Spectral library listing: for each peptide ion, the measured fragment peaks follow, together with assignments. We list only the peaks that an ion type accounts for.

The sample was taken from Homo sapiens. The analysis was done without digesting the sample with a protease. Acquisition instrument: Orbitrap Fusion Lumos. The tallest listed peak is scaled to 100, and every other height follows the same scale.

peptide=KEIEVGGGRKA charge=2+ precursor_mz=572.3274
(218.151 1) [y2]
(240.135 3) [b2-H2O]
(371.230 1) [b3]
(545.317 7) [y6]
(563.324 1) [p-H2O^2]
(563.817 3) [p-NH3^2]
(599.342 2) [b5]
(644.386 5) [y7]
(773.429 6) [y8]
(886.513 12) [y9]
(1015.555 7) [y10]
(1054.602 3) [b10]
(1143.651 100) [p]
Assignment confidence: very high, 99%

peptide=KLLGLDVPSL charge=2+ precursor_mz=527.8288
(132.102 8) [y1]
(157.098 3) [int. PS-CO]
(167.082 1) [int. PS-H2O]
(185.093 11) [int. PS]
(201.124 1) [y2-H2O]
(219.135 5) [y2]
(242.187 1) [b2]
(286.141 1) [int. GLD]
(298.177 8) [y3-H2O]
(312.193 2) [b6-NH3^2]
(316.188 54) [y3]
(337.261 1) [b3-H2O]
(355.272 4) [b3]
(385.210 4) [int. GLDV]
(399.225 2) [int. LGLD]
(412.293 1) [b4]
(415.257 2) [y4]
(497.383 2) [a5]
(525.378 9) [b5]
(622.395 3) [b6-H2O]
(640.405 21) [b6]
(711.479 18) [a7]
(721.463 5) [b7-H2O]
(739.474 100) [b7]
(836.527 3) [b8]
(895.564 2) [a9]
(905.548 10) [b9-H2O]
(923.559 24) [b9]
Assignment confidence: very high, 99%